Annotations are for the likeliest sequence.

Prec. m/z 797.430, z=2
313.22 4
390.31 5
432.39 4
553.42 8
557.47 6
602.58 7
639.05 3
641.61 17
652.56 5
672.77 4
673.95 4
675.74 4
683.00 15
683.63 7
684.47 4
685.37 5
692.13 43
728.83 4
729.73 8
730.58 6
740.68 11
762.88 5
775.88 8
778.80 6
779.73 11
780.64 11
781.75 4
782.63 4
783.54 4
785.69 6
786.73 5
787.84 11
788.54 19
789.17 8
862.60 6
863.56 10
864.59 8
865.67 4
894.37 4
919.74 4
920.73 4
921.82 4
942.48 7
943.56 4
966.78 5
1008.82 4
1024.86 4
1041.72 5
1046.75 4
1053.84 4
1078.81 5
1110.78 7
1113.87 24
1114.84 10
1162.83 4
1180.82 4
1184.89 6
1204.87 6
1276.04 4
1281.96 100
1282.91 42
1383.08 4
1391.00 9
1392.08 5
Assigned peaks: y4 = 432.39, y6 = 602.58, y11 = 1113.87, y11(2+) = 557.47, y12 = 1184.89, y13 = 1281.96, y13(2+) = 641.61, y14 = 1383.08, y14(2+) = 692.13, y15(2+) = 740.68, b3 = 313.22, b12 = 1162.83, b13 = 1276.04, b14 = 1391.00, y14-H2O(2+) = 683.00, b9-NH3 = 862.60, b11-NH3 = 1046.75, precursor-H2O(2+) = 788.54, y11 13C = 1114.84, y13 13C = 1282.91, b14 13C = 1392.08
Assignment: NPTPAPTEALAVLN(+0.98)GK
Reliability: 95%
Modifications: deamidation on N14; Molecular formula: C70H116N18O24; Monoisotopic mass: 1592.8410 Da; Matched intensity: 59%; Bonds covered: 9 of 15; Precursor neutral mass: 1592.845 Da; Order not fixed by the main ion series: P6-L10, A11-V12, G15-K16

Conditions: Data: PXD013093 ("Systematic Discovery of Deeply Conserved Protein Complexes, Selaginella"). Biological source: Selaginella moellendorffii. Sample details: run type: fraction series; material: green tissue; extract: native protein extract, size exclusion chromatography; fraction: SEC fraction 26. Protease for the digest: trypsin. Recorded on Orbitrap Fusion Lumos. Fragment masses are of low resolution, good to about 0.5 m/z.